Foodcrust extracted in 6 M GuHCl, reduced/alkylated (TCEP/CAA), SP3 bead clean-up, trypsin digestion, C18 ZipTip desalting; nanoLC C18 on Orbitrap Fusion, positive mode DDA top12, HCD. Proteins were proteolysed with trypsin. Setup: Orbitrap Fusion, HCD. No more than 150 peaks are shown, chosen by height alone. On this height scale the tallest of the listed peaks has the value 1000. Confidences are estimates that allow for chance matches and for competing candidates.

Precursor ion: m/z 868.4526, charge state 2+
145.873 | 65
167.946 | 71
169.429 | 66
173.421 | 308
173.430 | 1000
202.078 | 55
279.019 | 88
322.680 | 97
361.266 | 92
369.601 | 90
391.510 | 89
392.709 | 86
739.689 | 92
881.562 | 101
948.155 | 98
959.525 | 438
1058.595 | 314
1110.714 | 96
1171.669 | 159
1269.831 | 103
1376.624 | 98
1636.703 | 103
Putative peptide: DTGQYIVTLQNVAGTR (toss-up)
Ion assignments: 959.525 is y9 | 1058.595 is y10 | 1171.669 is y11